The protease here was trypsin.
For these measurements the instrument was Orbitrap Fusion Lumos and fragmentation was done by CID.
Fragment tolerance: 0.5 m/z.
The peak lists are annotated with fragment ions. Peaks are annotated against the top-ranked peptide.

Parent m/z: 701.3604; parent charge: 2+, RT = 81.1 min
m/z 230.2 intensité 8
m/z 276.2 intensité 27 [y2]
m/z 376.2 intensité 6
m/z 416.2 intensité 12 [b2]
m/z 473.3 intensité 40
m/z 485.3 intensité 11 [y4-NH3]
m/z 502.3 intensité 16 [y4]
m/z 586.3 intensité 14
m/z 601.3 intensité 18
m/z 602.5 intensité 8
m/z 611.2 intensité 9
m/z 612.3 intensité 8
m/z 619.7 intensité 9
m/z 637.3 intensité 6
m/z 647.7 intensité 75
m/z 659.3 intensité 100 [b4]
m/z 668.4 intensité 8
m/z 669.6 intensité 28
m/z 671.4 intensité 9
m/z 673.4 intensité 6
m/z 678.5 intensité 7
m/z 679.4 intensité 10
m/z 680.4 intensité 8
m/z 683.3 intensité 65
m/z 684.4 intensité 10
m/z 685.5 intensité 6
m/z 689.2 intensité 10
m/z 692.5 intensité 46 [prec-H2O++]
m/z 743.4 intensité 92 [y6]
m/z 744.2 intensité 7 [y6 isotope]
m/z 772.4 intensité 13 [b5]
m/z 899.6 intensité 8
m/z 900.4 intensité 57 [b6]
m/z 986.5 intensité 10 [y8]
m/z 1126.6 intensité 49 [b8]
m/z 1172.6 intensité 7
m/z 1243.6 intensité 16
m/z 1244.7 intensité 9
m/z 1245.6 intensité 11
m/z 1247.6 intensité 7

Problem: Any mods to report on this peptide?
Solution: Yes, specifically a TMT 6/10/11-plex tag on the N-terminus.

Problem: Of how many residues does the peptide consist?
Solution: Length: 10 residues.

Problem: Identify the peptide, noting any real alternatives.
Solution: (+229.16)-GEQDLQPETR
Confidence in the match: 0.99